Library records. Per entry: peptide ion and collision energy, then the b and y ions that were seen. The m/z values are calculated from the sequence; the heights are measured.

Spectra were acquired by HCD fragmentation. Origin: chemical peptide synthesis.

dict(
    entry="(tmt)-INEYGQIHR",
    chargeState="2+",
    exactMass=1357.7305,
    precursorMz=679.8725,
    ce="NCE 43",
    mz=np.array([175.1190, 312.1779, 343.2543, 425.2619, 457.2972, 586.3398, 610.3420, 749.4031, 773.4053, 806.4246, 934.4832, 1016.4908, 1047.5673]),
    intensity=np.array([100, 13, 25, 8, 16, 36, 9, 16, 13, 27, 28, 12, 5]),
    annotation=["y1", "y2", "b1", "y3", "b2", "b3", "y5", "b4", "y6", "b5", "b6", "y8", "b7"]
)

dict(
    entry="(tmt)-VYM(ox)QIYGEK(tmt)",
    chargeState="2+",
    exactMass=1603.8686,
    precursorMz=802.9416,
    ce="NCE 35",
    mz=np.array([329.2386, 376.2757, 492.3019, 505.3183, 562.3398, 639.3373, 725.4031, 767.3959, 838.4872, 880.4800, 966.5458, 1043.5433, 1276.6445]),
    intensity=np.array([100, 62, 51, 13, 59, 8, 67, 11, 28, 7, 15, 3, 3]),
    annotation=["b1", "y1", "b2", "y2", "y3", "b3", "y4", "b4", "y5", "b5", "y6", "b6", "y8"]
)

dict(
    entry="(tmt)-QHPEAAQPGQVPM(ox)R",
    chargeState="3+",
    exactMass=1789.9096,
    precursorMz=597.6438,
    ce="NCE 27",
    mz=np.array([358.2288, 361.1952, 396.7137, 400.7078, 419.2071, 432.2323, 464.7371, 495.2877, 496.2616, 518.2755, 544.7880, 573.2987, 637.3279, 646.3341, 648.8219, 686.8622, 703.3556, 721.3831, 792.4202, 800.4083, 863.4573, 928.4669, 991.5159, 999.5040, 1070.5411]),
    intensity=np.array([2, 19, 26, 41, 11, 41, 2, 25, 100, 3, 2, 2, 4, 2, 9, 3, 5, 2, 2, 54, 8, 3, 11, 2, 2]),
    annotation=["b1", "b4²⁺", "b5²⁺", "y7²⁺", "y3", "b6²⁺", "y8²⁺", "b2", "b7²⁺", "y4", "b8²⁺", "b9²⁺", "b10²⁺", "y5", "y12²⁺", "b11²⁺", "y6", "b4", "b5", "y7", "b6", "y8", "b7", "y9", "y10"]
)

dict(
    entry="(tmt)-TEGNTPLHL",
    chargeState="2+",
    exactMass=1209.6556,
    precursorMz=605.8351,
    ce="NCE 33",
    mz=np.array([269.1608, 331.2179, 382.2449, 460.2605, 479.2976, 517.2819, 540.2878, 580.3453, 631.3249, 732.3726, 751.4097, 829.4253, 942.5094]),
    intensity=np.array([100, 3, 3, 6, 17, 5, 57, 2, 14, 49, 1, 4, 96]),
    annotation=["y2", "b1", "y3", "b2", "y4", "b3", "b8²⁺", "y5", "b4", "b5", "y7", "b6", "b7"]
)

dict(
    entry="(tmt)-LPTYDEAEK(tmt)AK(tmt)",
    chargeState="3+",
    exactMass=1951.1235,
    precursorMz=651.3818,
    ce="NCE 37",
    mz=np.array([343.2543, 376.2757, 402.7890, 440.3070, 447.3128, 467.3103, 502.8289, 541.3547, 567.3502, 624.8636, 704.4180, 706.3953, 753.4162, 756.9191, 788.9348, 804.5707, 805.4455, 819.4450, 933.6133, 948.4876, 1004.6505, 1133.6930, 1148.5673, 1248.7200]),
    intensity=np.array([95, 15, 15, 1, 13, 6, 17, 3, 41, 7, 2, 10, 4, 10, 2, 4, 100, 13, 2, 3, 2, 1, 1, 1]),
    annotation=["b1", "y1", "y3²⁺", "b2", "y2", "y4²⁺", "y5²⁺", "b3", "y6²⁺", "y7²⁺", "b4", "y8²⁺", "b9²⁺", "y9²⁺", "b10²⁺", "y3", "y10²⁺", "b5", "y4", "b6", "y5", "y6", "b8", "y7"]
)

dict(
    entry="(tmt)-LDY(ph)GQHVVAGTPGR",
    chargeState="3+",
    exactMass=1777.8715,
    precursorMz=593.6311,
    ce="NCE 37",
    mz=np.array([175.1190, 329.1932, 343.2543, 430.2408, 447.2512, 458.2812, 487.2623, 512.2286, 558.2994, 561.7628, 611.2969, 646.8156, 657.3679, 661.3061, 701.3109, 718.8195, 756.4363, 758.3323, 886.3909, 893.4952, 1023.4498]),
    intensity=np.array([11, 14, 5, 3, 5, 19, 24, 81, 57, 19, 7, 3, 100, 2, 5, 1, 32, 10, 53, 3, 2]),
    annotation=["y1", "y3", "b1", "y4", "y9²⁺", "b2", "y5", "b6²⁺", "y6", "b7²⁺", "b8²⁺", "b9²⁺", "y7", "y12²⁺", "b3", "y13²⁺", "y8", "b4", "b5", "y9", "b6"]
)

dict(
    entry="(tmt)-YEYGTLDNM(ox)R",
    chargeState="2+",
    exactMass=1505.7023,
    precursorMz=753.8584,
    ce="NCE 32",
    mz=np.array([175.1190, 393.2336, 436.1973, 522.2761, 685.3395, 742.3609, 822.3774, 843.4086, 956.4927, 985.4407, 1071.5197, 1114.4834, 1185.5625]),
    intensity=np.array([37, 31, 41, 47, 20, 16, 6, 23, 20, 10, 100, 8, 20]),
    annotation=["y1", "b1", "y3", "b2", "b3", "b4", "y7", "b5", "b6", "y8", "b7", "y9", "b8"]
)